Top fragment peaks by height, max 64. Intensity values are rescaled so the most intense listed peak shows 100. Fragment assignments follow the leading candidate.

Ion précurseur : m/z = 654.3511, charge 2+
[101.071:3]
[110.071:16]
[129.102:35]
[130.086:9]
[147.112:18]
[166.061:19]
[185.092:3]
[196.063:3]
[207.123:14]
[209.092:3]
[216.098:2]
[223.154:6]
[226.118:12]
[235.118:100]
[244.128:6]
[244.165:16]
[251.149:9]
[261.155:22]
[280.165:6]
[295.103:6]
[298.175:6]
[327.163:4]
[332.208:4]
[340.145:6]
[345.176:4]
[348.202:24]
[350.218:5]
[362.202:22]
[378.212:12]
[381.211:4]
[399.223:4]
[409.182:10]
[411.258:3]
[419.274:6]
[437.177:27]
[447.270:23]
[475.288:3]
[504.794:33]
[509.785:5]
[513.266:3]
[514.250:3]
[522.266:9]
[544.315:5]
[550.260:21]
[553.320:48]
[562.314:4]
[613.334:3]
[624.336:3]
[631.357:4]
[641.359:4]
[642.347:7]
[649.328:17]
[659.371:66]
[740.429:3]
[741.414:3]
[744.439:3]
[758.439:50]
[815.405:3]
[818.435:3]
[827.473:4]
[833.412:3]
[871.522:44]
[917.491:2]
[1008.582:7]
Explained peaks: 235.118 = int(PH) | 659.371 = y6 | 758.439 = y7 | 553.320 = y10(2+) | 871.522 = y8 | 129.102 = y1-H2O | 504.794 = y9(2+) | 437.177 = b4 | 348.202 = int(PHI) | 447.270 = int(PHIV) | 362.202 = y3 | 261.155 = y2 | 550.260 = b5 | 147.112 = y1 | 649.328 = b6 | 110.071 = immonium H | 207.123 = int(PH-CO) | 409.182 = a4 | 130.086 = y1-NH3 | 251.149 = int(HI) | 522.266 = a5 | 642.347 = y6-NH3 | 1008.582 = y9 | 298.175 = int(PSI) | 244.128 = y2-NH3 | 223.154 = int(HI-CO) | 280.165 = int(PSI-H2O) | 350.218 = int(HIV) | 641.359 = y6-H2O | 631.357 = int(PHIVPS) | 345.176 = y3-NH3 | 399.223 = int(PSIT) | 562.314 = y5 | 741.414 = y7-NH3 | 513.266 = int(PSITN) | 833.412 = b8 | 185.092 = int(PS) | 475.288 = y4 | 740.429 = y7-H2O | 815.405 = b8-H2O | 216.098 = int(TN)
Proposed peptide: SDPHIVPSITNK
Match probability: 99%
Competing matches: n/a
PTMs: none
Elemental formula: C57H94N16O19
Monoisotopic mass: 1306.6881 Da
Intensity explained: 84%
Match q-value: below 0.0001
Protein match: Cytochrome c oxidase subunit 5B, mitochondrial (cox5ba, Q6IQU9)
Residues: 72-83
Order not shown by the fragments: S1-D2

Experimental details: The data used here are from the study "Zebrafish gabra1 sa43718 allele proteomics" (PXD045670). The sample was prepared from Danio rerio. Recorded for this sample: material: whole brain homogenate. The sample was digested using trypsin. Data acquired on Q Exactive.